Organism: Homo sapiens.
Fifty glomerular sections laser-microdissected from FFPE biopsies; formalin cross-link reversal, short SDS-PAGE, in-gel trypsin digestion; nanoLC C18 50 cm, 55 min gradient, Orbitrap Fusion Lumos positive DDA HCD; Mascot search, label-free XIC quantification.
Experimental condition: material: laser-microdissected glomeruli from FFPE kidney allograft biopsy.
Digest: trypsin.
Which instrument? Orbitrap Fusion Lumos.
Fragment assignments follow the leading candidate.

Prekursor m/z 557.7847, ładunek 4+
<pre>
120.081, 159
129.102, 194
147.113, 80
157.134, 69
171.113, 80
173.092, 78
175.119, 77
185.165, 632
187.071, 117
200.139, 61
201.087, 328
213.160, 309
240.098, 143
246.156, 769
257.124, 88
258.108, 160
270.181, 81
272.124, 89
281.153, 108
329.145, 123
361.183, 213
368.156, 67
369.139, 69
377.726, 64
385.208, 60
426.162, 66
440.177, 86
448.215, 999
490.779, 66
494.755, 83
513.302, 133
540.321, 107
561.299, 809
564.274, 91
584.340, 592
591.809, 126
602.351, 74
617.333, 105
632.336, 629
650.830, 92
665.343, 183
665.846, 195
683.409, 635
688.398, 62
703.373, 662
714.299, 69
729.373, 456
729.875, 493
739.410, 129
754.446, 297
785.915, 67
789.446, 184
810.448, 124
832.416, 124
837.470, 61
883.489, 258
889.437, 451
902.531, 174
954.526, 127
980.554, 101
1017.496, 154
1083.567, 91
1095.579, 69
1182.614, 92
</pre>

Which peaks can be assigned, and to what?
AV internal (171.113), EA-CO internal (173.092), y1 (175.119), GE internal (187.071), b2 (200.139), EA internal (201.087), EQ-H2O internal (240.098), y2 (246.156), QQ internal (257.124), EQ internal (258.108), EAA internal (272.124), y5²⁺ (281.153), AEQ internal (329.145), y3 (361.183), b8²⁺ (377.726), LEAA internal (385.208), y4 (448.215), b5 (513.302), y5 (561.299), y11-H2O²⁺ (564.274), b6 (584.340), y6 (632.336), b7 (683.409), y7 (703.373), b8 (754.446), y8 (832.416), b9 (883.489), y9 (889.437), b10 (954.526), y10 (1017.496), b11 (1083.567)

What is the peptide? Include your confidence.
AKLEAAVAEAEQQGEAALSDAR (0.99)

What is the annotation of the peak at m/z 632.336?
The signal at m/z 632.336 is annotated y6: the last 6 residues (ALSDAR), charge 1+.